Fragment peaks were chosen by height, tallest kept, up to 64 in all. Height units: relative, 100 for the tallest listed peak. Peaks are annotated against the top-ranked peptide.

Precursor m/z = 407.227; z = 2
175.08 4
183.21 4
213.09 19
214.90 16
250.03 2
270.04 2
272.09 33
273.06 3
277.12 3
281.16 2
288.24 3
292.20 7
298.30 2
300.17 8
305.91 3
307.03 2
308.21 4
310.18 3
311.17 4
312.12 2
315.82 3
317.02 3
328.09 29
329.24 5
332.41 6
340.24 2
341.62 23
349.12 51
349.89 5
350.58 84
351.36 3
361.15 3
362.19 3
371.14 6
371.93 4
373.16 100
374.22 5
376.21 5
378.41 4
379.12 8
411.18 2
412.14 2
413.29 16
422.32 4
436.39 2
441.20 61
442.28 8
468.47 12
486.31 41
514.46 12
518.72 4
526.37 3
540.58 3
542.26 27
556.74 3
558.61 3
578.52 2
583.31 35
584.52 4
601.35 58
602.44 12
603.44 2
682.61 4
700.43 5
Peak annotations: 175.08 y1 +R | 272.09 y2 +P | 373.16 y3 +T | 486.31 y4 +L | 601.35 y5 +D | 700.43 y6 +V | 350.58 y6^2 | 213.09 b2 +[Acetyl]-AV | 328.09 b3 +D | 441.20 b4 +L | 542.26 b5 +T | 341.62 y6-H2O^2 | 310.18 b3-H2O | 300.17 a3 | 374.22 y3 13C | 442.28 b4 13C | 602.44 y5 13C
Top hit: [Acetyl]-AVDLTPR
Confidence: very high, 99%
Calculated monoisotopic mass: 812.4392 Da
Explained intensity: 65%
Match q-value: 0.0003
Stretches of unproven order: none

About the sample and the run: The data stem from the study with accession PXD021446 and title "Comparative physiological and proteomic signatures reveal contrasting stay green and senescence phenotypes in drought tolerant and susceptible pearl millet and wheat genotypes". Species listed for the study: Triticum aestivum and [Pennisetum] glaucum subsp. monodii. SDS/phenol protein extraction, SDS-PAGE pre-fractionation, in-gel trypsin digestion; 1 µg peptides on EASY-Spray C18 50 cm column, 90 min gradient, nESI-MS/MS on LTQ Orbitrap Elite, top-20 CID data-dependent acquisition; NSAF label-free quantification. Sample details: extract: total protein, SDS-PAGE pre-fractionated, in-gel tryptic digest. Protein cleavage by trypsin. The measurements used LTQ Orbitrap Elite as the mass spectrometer and CID for fragmentation. Low-resolution MS/MS; allow 0.5 m/z on fragment masses.